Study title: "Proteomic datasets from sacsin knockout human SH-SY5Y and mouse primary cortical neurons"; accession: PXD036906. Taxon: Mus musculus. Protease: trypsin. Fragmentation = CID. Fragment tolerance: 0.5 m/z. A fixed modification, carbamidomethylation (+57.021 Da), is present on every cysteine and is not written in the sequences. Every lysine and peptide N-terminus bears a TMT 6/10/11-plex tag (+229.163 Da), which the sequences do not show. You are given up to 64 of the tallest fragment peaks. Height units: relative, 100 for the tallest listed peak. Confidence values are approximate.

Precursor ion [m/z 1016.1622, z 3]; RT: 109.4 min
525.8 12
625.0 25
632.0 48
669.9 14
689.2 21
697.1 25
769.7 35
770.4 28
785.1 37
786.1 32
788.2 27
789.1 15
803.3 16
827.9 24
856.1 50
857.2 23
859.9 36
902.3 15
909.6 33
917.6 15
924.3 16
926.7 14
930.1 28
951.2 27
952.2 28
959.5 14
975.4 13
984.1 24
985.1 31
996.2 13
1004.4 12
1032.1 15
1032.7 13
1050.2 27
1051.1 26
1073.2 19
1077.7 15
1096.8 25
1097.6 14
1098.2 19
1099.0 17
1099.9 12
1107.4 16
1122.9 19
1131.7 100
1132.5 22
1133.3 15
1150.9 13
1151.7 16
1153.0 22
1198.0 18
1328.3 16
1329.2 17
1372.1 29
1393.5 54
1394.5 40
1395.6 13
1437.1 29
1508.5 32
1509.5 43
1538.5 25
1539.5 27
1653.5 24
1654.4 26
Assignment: AMGSIVYVTEIDPICALQACMDGFR [99%]
Mods: only the fixed ones | Monoisotopic mass: 3045.4635 Da | Mass error: +0.4 ppm | Bonds covered: 13 of 24 | Species: Mus musculus | Residues whose order the peaks leave open: A1-I5, T9-I11, C15-A16, M21-R25
Peak annotations:
| m/z | ion |
|---|---|
| 625.0 | y5 |
| 689.2 | b5 |
| 769.7 | y13++ |
| 785.1 | y6 |
| 788.2 | b6 |
| 789.1 | b6 iso1 |
| 803.3 | b13++ |
| 856.1 | y7 |
| 857.2 | y7 iso1 |
| 859.9 | b14++ |
| 951.2 | b7 |
| 975.4 | b16++ |
| 984.1 | y8 |
| 1032.1 | b17++ |
| 1050.2 | b8 |
| 1131.7 | b19++ |
| 1328.3 | y11 |
| 1393.5 | b11 |
| 1394.5 | b11 iso1 |
| 1508.5 | b12 |
| 1538.5 | y13 |
| 1539.5 | y13 iso1 |
| 1653.5 | y14 |
| 1654.4 | y14 iso1 |